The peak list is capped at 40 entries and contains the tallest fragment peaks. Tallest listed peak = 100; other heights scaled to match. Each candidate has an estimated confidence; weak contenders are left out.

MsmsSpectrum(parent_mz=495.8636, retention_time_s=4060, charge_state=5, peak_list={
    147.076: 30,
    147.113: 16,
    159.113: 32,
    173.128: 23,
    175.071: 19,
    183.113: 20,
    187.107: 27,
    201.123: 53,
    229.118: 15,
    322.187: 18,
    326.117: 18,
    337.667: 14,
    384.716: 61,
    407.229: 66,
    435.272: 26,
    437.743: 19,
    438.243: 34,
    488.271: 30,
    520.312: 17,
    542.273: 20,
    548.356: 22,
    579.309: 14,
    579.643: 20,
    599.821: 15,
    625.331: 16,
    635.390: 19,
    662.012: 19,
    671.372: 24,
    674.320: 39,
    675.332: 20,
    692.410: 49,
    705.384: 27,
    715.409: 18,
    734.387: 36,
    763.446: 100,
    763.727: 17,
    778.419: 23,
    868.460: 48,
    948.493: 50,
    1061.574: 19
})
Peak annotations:
147.076  y2-NH3 2+
147.113  y1
159.113  a2
187.107  b2
407.229  y3
520.312  y4
579.309  y15 3+
579.643  y15 3+ 13C
599.821  y10 2+
705.384  y18 3+
734.387  y19 3+
868.460  y15 2+
948.493  y8
1061.574  y9
ID: VSSSIQHPETPLHISGFHLPYK picked at isotope +1
Assignment confidence: 0.90
PTMs: none
Molecular formula: C114H172N30O32
Monoisotopic mass: 2473.2754 Da
Cleavages seen: 10 of 21
Taxon: Homo sapiens
Order not fixed by the main ion series: V1-S2, I5-H7, P8-L12, S15-H18, P20-Y21

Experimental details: The sample was sourced from Homo sapiens. Sample conditions: strain: NB4; material: cells; medium: RPMI-1640; method: label-free nanoLC-MS/MS, Q Exactive, Top10 HCD. Enzyme: trypsin. Spectra were acquired by HCD fragmentation.